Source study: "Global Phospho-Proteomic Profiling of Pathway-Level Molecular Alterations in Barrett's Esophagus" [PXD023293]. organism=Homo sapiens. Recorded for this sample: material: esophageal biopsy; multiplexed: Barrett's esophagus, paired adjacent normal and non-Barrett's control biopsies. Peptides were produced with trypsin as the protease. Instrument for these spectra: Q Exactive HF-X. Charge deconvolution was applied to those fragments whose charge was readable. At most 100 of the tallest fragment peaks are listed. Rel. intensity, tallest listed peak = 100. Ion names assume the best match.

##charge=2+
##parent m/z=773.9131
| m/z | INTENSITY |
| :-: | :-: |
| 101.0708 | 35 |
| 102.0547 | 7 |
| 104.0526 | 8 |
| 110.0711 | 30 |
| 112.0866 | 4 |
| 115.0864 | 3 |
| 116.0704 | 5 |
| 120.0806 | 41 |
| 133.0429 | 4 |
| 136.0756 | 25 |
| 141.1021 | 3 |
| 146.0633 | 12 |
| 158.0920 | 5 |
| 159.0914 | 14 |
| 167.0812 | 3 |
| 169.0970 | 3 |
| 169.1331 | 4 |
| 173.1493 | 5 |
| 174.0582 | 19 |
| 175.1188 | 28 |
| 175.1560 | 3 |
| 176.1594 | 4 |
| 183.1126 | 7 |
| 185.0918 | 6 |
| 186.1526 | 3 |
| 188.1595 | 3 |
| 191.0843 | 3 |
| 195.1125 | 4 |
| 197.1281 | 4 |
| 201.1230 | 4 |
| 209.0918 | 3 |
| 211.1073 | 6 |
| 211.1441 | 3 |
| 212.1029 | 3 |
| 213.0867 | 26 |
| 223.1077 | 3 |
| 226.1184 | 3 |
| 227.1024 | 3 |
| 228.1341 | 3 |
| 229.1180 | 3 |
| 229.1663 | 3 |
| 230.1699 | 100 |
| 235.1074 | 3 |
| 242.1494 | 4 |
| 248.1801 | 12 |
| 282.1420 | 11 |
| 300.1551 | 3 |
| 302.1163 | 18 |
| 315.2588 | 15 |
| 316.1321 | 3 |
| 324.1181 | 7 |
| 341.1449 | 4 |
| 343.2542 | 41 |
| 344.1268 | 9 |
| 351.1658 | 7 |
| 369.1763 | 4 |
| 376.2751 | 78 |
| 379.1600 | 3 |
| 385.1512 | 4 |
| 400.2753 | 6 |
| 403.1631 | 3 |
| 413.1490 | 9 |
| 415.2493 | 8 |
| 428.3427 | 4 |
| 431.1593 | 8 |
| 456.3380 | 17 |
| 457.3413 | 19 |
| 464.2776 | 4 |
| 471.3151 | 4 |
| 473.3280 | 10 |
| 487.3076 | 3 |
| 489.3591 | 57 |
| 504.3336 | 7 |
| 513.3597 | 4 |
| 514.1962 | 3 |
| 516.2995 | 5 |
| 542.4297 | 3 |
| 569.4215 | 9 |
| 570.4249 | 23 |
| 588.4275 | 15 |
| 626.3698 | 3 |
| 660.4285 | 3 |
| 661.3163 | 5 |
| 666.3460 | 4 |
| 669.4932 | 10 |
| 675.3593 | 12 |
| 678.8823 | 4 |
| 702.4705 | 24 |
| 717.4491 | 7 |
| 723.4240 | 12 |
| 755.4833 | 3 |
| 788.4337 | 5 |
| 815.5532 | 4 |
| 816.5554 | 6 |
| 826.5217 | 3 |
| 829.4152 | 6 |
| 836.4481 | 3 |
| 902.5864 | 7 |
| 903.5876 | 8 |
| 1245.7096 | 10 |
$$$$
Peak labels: Q immonium (101.0708) | M immonium (104.0526) | a1 (146.0633) | b1 (174.0582) | whole tag (230.1699) | b2 (302.1163) | internal-QPD (341.1449) | internal-PDM (344.1268) | y1 (376.2751) | internal-PDMS (431.1593) | y2 (489.3591) | b4 (514.1962) | y3 (588.4275) | y4 (702.4705) | y5 (815.5532) | y6 (902.5864) | y9 (1245.7096)
Candidate sequences:
1) (ac)-MQPDMSLNVIK(tmt) | secure
PTMs: acetylation on the N-terminus and a TMT 6/10/11-plex tag on K11
Chemical formula: C64[13C]4H116N15[15N]O20S2
Calculated monoisotopic mass: 1545.8098 Da
Explained intensity: 39%
Cleavages seen: 9 of 10
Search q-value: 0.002
Protein: Receptor-interacting serine/threonine-protein kinase 1 (RIPK1, Q13546)
Protein positions: 1-11
Protein's organism: Homo sapiens